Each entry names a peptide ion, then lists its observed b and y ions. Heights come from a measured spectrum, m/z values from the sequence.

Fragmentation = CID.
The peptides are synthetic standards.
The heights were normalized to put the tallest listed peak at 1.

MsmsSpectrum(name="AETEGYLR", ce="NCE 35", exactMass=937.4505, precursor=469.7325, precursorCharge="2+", mzs=[175.119, 201.087, 288.203, 302.135, 369.693, 431.177, 434.214, 451.266, 488.199, 508.288, 637.330, 651.262, 738.378, 764.346], intensities=[0.07, 0.47, 0.08, 0.13, 0.32, 0.13, 0.03, 0.32, 0.02, 0.32, 0.21, 0.04, 1.00, 0.04], label=["y1", "b2", "y2", "b3", "y6^2+", "b4", "y7^2+", "y3", "b5", "y4", "y5", "b6", "y6", "b7"])

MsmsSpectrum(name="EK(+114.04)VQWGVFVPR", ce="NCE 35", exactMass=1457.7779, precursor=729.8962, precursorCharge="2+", mzs=[272.172, 309.192, 337.703, 371.240, 372.188, 393.201, 421.711, 430.742, 471.256, 494.772, 518.309, 544.306, 544.780, 594.314, 599.315, 617.377, 642.840, 665.375, 674.398, 785.394, 842.416, 860.478, 941.484, 988.536, 1087.605, 1088.552, 1187.621, 1284.674], intensities=[0.94, 0.03, 0.03, 0.58, 0.23, 0.03, 0.02, 0.02, 0.27, 0.03, 0.76, 0.03, 0.04, 0.05, 0.15, 0.24, 0.02, 0.16, 1.00, 0.08, 0.07, 0.64, 0.20, 0.56, 0.52, 0.39, 0.41, 0.04], label=["y2", "y5^2+", "y6^2+", "y3", "b2", "b5^2+", "b6^2+", "y7^2+", "b3", "y8^2+", "y4", "y9^2+", "b8^2+", "b9^2+", "b4", "y5", "b10^2+", "y10^2+", "y6", "b5", "b6", "y7", "b7", "y8", "y9", "b8", "b9", "b10"])

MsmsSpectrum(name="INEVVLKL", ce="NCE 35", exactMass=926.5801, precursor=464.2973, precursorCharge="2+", mzs=[132.102, 228.134, 260.197, 350.734, 357.177, 373.281, 398.750, 407.755, 456.245, 472.349, 555.314, 571.418, 668.398, 700.460, 796.493, 814.503], intensities=[0.03, 0.21, 0.27, 0.02, 0.18, 0.17, 1.00, 0.10, 0.19, 0.27, 0.22, 0.22, 0.48, 0.49, 0.56, 0.16], label=["y1", "b2", "y2", "y6^2+", "b3", "y3", "b7^2+", "y7^2+", "b4", "y4", "b5", "y5", "b6", "y6", "b7", "y7"])